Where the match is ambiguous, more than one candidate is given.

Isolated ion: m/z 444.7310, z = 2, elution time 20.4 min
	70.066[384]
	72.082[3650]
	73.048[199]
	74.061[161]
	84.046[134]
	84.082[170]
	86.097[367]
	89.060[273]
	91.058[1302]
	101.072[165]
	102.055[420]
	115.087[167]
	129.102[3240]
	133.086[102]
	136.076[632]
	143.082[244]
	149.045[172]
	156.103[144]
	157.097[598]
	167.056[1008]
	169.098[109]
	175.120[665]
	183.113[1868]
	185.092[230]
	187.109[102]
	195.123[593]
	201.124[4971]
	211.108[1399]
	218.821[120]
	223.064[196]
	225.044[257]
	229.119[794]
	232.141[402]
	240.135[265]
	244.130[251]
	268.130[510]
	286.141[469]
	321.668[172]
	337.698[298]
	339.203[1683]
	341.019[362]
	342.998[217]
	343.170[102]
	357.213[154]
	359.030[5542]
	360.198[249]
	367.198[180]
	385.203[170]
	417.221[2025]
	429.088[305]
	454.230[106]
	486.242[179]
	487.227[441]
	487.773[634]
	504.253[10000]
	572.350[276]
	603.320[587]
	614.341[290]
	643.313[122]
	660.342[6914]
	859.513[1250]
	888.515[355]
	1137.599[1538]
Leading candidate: EVGVSGQGR
Estimated confidence: high, 99%
PTMs: none | Chemical formula: C35H61N13O14 | Source protein: Protein unc-45 homolog A (UNC45A, Q9H3U1) | Location: 304-312 | Residues the ladder does not order: E1-V2
Identified fragments:
- 72.082: imm. V
- 84.046: imm. E-H2O
- 101.072: imm. Q
- 102.055: a1+
- 129.102: internal VG-CO
- 157.097: internal VG
- 169.098: internal VS-H2O
- 175.120: y1+
- 187.109: internal VS
- 201.124: a2+
- 211.108: b2-H2O+
- 229.119: b2+
- 232.141: y2+
- 244.130: internal GVS
- 268.130: b3-H2O+
- 286.141: b3+
- 321.668: y7-H2O++
- 343.170: y3-NH3+
- 357.213: a4+
- 360.198: y3+
- 367.198: b4-H2O+
- 385.203: b4+
- 417.221: y4+
- 454.230: b5-H2O+
- 486.242: y5-H2O+
- 487.227: y5-NH3+
- 504.253: y5+
- 603.320: y6+
- 643.313: y7-NH3+
- 660.342: y7+

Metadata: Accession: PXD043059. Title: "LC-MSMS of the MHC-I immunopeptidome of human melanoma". Taxon: Homo sapiens. Sample conditions: extract: MHC class I immunoprecipitated peptides. Undigested sample; no protease applied. For these measurements the instrument was orbitrap.